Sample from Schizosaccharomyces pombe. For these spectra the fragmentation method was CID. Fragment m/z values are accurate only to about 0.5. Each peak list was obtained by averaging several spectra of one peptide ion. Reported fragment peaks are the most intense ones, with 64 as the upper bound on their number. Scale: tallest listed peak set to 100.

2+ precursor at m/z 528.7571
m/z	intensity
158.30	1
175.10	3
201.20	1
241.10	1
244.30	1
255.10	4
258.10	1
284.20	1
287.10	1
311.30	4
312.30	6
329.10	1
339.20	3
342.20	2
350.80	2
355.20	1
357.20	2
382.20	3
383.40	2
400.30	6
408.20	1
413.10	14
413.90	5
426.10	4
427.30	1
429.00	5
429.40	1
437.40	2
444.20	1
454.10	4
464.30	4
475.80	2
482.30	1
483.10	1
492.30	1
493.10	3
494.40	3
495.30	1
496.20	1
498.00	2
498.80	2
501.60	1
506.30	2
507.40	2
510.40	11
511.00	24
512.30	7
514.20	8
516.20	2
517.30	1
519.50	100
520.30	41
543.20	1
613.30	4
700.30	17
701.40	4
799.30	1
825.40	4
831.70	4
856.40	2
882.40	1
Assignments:
m/z 175.10: y1+ +R
m/z 312.30: y2+ +H
m/z 514.20: y4+ +SD
m/z 613.30: y5+ +V
m/z 700.30: y6+ +S
m/z 400.30: y7++ +V
m/z 464.30: y9++ +AG
m/z 357.20: b4+
m/z 339.20: b4-H2O+
m/z 426.10: b5-H2O+
m/z 519.50: prec-H2O++
m/z 701.40: y6+ M+1
Best candidate: EAGVSVSDHR [very strong, 99%]
PTMs: none; Elemental formula: C42H69N15O17; Calculated monoisotopic mass: 1055.4996 Da; Intensity explained: 46%; Bonds covered: 7 of 9; Stretches of unproven order: A2-G3, S7-D8